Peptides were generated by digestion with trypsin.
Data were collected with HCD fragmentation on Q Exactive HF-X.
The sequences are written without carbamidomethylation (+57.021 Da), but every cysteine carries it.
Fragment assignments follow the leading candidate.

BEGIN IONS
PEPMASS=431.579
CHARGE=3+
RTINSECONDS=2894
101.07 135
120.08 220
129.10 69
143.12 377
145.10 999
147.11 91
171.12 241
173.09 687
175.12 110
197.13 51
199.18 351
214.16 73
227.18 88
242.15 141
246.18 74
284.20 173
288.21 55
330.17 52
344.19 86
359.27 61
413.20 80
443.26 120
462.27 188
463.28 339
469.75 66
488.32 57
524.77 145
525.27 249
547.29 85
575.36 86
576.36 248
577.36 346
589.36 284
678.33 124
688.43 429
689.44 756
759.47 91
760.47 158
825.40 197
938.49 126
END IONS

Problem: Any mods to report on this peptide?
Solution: No, none to report.

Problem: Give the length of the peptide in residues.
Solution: Residue count: 10.

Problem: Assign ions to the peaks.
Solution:
175.12 → y1 +R
547.29 → y4 +DKE
678.33 → y5 +M
825.40 → y6 +F
413.20 → y6^2+
938.49 → y7 +L
469.75 → y7^2+
227.18 → b2 +IL
524.77 → y8-H2O^2+
525.27 → y8-NH3^2+
199.18 → a2
101.07 → immonium Q
120.08 → immonium F

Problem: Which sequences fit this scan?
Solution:
- ILQLFMDKER: 99%

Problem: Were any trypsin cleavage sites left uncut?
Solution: It contains 1, located after K8.